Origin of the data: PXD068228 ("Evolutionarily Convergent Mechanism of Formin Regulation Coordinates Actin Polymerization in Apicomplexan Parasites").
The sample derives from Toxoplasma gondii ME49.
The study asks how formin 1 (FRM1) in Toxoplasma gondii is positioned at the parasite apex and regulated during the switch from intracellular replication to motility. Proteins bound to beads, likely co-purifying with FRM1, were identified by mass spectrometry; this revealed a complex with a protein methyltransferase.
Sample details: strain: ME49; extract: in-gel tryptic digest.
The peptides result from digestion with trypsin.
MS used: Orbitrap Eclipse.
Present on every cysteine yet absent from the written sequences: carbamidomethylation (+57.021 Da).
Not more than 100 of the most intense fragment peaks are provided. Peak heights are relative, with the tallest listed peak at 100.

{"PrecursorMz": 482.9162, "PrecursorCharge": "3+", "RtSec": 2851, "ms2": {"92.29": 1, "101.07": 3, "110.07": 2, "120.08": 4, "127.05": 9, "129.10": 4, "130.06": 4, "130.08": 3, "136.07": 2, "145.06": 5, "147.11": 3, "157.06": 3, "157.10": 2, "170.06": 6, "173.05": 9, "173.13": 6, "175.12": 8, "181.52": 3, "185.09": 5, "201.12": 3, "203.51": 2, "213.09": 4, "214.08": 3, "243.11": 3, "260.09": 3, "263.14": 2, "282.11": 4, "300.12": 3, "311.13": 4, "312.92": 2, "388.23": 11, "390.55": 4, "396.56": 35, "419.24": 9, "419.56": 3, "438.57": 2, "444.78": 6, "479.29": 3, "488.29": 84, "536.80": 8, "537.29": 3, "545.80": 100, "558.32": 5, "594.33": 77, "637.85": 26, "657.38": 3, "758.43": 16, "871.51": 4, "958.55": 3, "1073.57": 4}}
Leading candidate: GDSPDSITVRPFR
How sure: very strong, 99%
Other contenders: nothing close
Modifications: none
Formula: C62H99N19O21
Error: +0.3 ppm
Share of listed intensity explained: 87%
Backbone bonds with an ion: 8 of 12
From protein: Acetyltransferase, GNAT family protein (TGME49_305450, S8EYH3)
Location: 277-289
Neutral mass: 1445.727 Da
Marked peaks:
y1 175.12
y3 419.24
y6 2+ 388.23
y7 2+ 444.78
y8 2+ 488.29
y9 2+ 545.80
y10 2+ 594.33
y10 3+ 396.56
y11 2+ 637.85
b2 173.05
b3 260.09
y4-NH3 558.32
y5-NH3 657.38
y6-NH3 758.43
y7-NH3 871.51
y8-NH3 958.55
y8-H2O 2+ 479.29
y9-NH3 1073.57
y9-H2O 2+ 536.80
y9-NH3 2+ 537.29
a2 145.06
int. SP-CO 157.10
int. SI-CO 173.13
int. SP 185.09
int. SI 201.12
int. PD 213.09
int. DSP-H2O 282.11
int. DSP 300.12
imm F 120.08